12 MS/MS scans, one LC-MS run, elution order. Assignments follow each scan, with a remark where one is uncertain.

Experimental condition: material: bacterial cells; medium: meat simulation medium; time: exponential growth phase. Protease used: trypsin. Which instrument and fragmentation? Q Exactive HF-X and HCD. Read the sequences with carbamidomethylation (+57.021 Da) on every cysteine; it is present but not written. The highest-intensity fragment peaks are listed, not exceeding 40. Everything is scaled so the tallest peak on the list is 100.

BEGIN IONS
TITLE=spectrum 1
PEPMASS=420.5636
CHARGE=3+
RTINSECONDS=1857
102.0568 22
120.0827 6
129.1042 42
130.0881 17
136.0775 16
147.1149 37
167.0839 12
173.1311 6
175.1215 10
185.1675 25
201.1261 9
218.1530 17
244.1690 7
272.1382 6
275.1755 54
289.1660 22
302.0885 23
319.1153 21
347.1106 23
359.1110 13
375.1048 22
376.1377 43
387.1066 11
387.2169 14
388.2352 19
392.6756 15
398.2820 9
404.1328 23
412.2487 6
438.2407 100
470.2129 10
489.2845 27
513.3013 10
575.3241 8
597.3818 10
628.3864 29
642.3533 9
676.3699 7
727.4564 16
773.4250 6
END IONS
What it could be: unassigned

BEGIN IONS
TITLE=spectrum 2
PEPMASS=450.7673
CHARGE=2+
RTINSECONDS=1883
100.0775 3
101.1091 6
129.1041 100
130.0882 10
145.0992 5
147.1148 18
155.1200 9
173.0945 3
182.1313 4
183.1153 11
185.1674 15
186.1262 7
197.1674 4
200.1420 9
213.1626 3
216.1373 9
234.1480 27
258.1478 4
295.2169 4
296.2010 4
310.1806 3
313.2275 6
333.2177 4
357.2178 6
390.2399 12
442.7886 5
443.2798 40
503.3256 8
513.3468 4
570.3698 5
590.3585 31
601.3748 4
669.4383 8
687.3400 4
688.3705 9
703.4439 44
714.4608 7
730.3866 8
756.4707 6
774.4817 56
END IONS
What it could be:
* VIEINNAK [0.90]
Formula: C39H69N11O13; Bond coverage: 2 of 7; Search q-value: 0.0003
Fragment annotation: y1-NH3 (130.0882), y1 (147.1148), a2 (185.1674), b2 (213.1626), y6 (688.3705)

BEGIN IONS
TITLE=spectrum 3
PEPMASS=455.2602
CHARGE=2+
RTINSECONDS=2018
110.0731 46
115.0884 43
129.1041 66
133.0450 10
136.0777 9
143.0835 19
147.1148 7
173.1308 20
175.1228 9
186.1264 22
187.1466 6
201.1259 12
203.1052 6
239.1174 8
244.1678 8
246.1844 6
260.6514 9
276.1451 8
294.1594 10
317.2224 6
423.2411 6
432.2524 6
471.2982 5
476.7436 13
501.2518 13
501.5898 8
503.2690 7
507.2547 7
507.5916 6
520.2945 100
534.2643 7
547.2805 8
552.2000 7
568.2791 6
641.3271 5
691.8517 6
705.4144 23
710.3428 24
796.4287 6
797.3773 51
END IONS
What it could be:
* LSTYGIQK [0.90]
Formula: C41H68N10O13; Bond coverage: 3 of 7; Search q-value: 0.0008
Fragment annotation: imm Y (136.0777), y1 (147.1148), a2 (173.1308), b2 (201.1259), y7 (796.4287)

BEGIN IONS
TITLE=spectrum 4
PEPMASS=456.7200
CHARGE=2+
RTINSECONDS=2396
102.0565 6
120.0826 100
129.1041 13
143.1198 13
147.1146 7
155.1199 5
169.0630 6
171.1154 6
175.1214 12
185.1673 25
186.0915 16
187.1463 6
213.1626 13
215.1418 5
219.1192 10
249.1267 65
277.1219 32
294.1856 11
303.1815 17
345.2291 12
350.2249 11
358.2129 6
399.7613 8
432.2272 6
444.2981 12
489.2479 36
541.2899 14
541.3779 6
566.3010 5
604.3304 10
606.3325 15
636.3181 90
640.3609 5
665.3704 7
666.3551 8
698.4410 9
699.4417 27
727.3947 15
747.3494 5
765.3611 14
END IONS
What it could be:
* FEFGEAGR [0.99]
Formula: C41H57N11O13; Bond coverage: 6 of 7; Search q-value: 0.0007
Fragment annotation: imm E (102.0565), imm F (120.0826), y1 (175.1214), a2 (249.1267), b2 (277.1219), y3 (303.1815), y4 (432.2272), y5 (489.2479), y6 (636.3181), y7-H2O (747.3494), y7 (765.3611)

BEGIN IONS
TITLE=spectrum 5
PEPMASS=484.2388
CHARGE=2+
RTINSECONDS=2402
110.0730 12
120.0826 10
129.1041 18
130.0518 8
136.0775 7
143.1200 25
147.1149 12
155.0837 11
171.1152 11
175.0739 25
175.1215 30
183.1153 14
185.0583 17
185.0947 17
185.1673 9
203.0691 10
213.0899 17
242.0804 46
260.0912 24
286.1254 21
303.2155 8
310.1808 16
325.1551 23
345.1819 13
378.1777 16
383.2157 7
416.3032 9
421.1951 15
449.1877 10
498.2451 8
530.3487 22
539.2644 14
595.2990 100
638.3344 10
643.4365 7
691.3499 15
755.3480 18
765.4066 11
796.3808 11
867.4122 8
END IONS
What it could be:
* DSGIPGMYK [0.99]
Formula: C42H66N10O14S; Bond coverage: 6 of 8; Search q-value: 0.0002
Fragment annotation: y1-H2O (129.1041), imm Y (136.0775), int GI-CO (143.1200), y1 (147.1149), int PG (155.0837), int GI (171.1152), a2 (175.0739), b2-H2O (185.0583), b2 (203.0691), b3-H2O (242.0804), b3 (260.0912), int PGM (286.1254), y2 (310.1808), y4 (498.2451), y5 (595.2990), y7 (765.4066)

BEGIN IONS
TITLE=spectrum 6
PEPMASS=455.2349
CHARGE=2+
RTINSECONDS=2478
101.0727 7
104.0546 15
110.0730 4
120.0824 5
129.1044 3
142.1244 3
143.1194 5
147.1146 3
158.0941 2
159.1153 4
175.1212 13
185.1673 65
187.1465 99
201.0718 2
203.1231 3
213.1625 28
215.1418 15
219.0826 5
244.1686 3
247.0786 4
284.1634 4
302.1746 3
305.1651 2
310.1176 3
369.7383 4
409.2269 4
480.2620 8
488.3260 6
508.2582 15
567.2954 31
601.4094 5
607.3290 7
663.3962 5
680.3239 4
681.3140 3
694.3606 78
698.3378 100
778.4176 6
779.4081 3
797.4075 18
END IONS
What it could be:
* MDFQQLK [0.80]
* MDQPKYK [0.05]
Fragment annotation, assuming the first: imm M (104.0546), imm F (120.0824), y1 (147.1146), a2 (219.0826), b2 (247.0786), y6 (778.4176)

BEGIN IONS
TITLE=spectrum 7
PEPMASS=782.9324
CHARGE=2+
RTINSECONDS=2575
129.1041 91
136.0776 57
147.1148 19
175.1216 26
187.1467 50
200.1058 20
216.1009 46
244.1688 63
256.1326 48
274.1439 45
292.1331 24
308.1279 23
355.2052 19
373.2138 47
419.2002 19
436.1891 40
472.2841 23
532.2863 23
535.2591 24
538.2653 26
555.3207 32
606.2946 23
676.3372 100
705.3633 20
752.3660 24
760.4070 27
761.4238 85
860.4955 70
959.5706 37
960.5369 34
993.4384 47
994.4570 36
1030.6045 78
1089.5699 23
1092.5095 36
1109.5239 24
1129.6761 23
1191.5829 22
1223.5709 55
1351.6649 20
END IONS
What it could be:
* SGYQVAVVGATGAVGTK [0.90]
Formula: C68H113N19O23; Bond coverage: 7 of 16; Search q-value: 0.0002
Fragment annotation: y1-H2O (129.1041), imm Y (136.0776), y1 (147.1148), b3 (308.1279), b4 (436.1891), b5 (535.2591), b6 (606.2946), b7 (705.3633), y9 (761.4238), y10 (860.4955), y11 (959.5706), y12 (1030.6045), y13 (1129.6761)

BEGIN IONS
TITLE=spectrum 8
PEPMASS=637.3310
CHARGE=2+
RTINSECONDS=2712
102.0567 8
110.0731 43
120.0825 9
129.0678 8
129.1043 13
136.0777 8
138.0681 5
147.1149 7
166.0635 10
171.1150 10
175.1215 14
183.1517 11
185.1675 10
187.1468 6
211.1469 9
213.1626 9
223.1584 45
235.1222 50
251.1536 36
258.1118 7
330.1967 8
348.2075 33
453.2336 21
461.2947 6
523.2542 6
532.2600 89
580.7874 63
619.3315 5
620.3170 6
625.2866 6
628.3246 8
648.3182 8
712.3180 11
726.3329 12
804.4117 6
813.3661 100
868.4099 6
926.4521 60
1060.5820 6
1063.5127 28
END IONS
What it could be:
* IPHISTGDMFR [0.99]
Formula: C56H88N16O16S; Bond coverage: 8 of 10; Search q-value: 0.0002
Fragment annotation: imm H (110.0731), imm F (120.0825), y1 (175.1215), a2 (183.1517), b2 (211.1469), int HI-CO (223.1584), int PH (235.1222), int HI (251.1536), b3-H2O (330.1967), b3 (348.2075), y3 (453.2336), b4 (461.2947), y9-H2O++ (523.2542), y9++ (532.2600), y10++ (580.7874), y5 (625.2866), precursor-H2O++ (628.3246), y6 (726.3329), y7 (813.3661), y8 (926.4521), y9 (1063.5127)

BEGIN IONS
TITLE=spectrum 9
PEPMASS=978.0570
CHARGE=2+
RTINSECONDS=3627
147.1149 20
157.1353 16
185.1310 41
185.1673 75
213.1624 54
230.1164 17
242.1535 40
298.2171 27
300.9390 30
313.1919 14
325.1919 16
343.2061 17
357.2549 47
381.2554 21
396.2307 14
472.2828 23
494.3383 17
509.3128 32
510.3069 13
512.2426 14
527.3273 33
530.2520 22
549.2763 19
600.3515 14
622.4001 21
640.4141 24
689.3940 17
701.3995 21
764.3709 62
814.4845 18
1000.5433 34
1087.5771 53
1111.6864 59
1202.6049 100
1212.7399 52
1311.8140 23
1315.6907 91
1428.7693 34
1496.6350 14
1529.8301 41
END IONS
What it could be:
* LAIQTLLDSGELTQDPIK [0.99]
Formula: C86H147N21O30; Bond coverage: 12 of 17; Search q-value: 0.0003
Fragment annotation: y1 (147.1149), a2 (157.1353), b2 (185.1310), int QT (230.1164), int IQ (242.1535), b3 (298.2171), int AIQ (313.1919), y3 (357.2549), y4 (472.2828), b5-H2O (509.3128), b5 (527.3273), b6-H2O (622.4001), b6 (640.4141), y7 (814.4845), y9 (1000.5433), y10 (1087.5771), y11 (1202.6049), y12 (1315.6907), y13 (1428.7693), y14 (1529.8301)
Likely interfering peptide: LASEELVTPVLIGSEVAVK (2+, m/z 977.58): b5 (530.2520), y7 (689.3940), y11 (1111.6864), y12 (1212.7399), y13 (1311.8140)

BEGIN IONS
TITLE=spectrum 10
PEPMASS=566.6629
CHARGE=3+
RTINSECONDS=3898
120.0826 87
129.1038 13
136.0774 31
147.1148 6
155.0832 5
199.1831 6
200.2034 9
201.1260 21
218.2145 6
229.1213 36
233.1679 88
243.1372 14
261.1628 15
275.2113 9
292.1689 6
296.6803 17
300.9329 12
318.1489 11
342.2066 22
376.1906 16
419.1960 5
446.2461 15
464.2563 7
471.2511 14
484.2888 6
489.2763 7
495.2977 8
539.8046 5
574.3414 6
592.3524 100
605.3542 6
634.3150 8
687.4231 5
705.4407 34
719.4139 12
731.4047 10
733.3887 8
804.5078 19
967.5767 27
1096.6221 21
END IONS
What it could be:
* FIDLLEYVLPGYKK [0.99]
Formula: C84H128N16O21; Bond coverage: 11 of 13; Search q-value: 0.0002
Fragment annotation: imm F (120.0826), y1-H2O (129.1038), imm Y (136.0774), y1 (147.1148), int PG (155.0832), int ID-CO (201.1260), int ID (229.1213), a2 (233.1679), int LE (243.1372), b2 (261.1628), y2 (275.2113), int YK (292.1689), y5++ (296.6803), int PGY (318.1489), int IDL (342.2066), b3 (376.1906), int PGYK (446.2461), int DLLE (471.2511), y8++ (484.2888), b4 (489.2763), y4 (495.2977), y9-H2O++ (539.8046), y5 (592.3524), y10++ (605.3542), y6 (705.4407), y12++ (719.4139), b6 (731.4047), y7 (804.5078), y8 (967.5767), y9 (1096.6221)

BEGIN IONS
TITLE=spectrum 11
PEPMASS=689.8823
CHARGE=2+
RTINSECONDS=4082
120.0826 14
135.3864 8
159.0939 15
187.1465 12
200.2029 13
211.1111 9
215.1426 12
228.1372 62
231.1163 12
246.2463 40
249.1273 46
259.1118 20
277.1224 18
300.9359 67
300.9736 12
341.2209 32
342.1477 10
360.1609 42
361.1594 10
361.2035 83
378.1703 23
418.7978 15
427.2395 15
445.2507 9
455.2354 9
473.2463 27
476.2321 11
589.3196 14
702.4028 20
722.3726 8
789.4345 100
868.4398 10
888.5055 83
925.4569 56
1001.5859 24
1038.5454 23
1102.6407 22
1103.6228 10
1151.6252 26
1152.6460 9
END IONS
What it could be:
* EFTIVSILDWR [0.99]
Formula: C65H99N15O18; Bond coverage: 8 of 10; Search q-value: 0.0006
Fragment annotation: imm F (120.0826), imm W (159.0939), int TI-CO (187.1465), int TI (215.1426), a2 (249.1273), b2-H2O (259.1118), b2 (277.1224), b3-H2O (360.1609), y2 (361.2035), b3 (378.1703), b4-H2O (473.2463), y3 (476.2321), y4 (589.3196), y5 (702.4028), y6 (789.4345), y7 (888.5055), y8 (1001.5859), y9 (1102.6407)

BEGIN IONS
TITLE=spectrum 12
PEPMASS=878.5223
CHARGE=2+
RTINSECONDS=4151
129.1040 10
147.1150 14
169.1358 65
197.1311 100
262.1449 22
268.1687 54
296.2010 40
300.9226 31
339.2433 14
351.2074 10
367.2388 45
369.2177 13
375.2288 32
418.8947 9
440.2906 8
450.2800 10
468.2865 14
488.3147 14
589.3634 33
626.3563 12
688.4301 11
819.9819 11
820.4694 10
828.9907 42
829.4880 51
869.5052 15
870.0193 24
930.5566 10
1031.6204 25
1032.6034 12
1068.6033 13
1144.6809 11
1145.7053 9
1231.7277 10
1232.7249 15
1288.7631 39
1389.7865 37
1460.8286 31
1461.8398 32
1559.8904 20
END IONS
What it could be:
* VPVATGSLTELVTILDK [0.99]
Formula: C79H138N18O26; Bond coverage: 15 of 16; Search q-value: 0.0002
Fragment annotation: y1-H2O (129.1040), y1 (147.1150), a2 (169.1358), b2 (197.1311), y2 (262.1449), int PVA (268.1687), b3 (296.2010), a4 (339.2433), b4 (367.2388), int PVAT (369.2177), y3 (375.2288), a5 (440.2906), b5-H2O (450.2800), b5 (468.2865), y4 (488.3147), y5 (589.3634), y6 (688.4301), y16-H2O++ (819.9819), y16-NH3++ (820.4694), y16++ (828.9907), y16++ M+1 (829.4880), precursor-H2O++ (869.5052), precursor-NH3++ (870.0193), y8 (930.5566), y9 (1031.6204), b11 (1068.6033), y10 (1144.6809), y11 (1231.7277), y11 M+1 (1232.7249), y12 (1288.7631), y13 (1389.7865), y14 (1460.8286), y14 M+1 (1461.8398), y15 (1559.8904)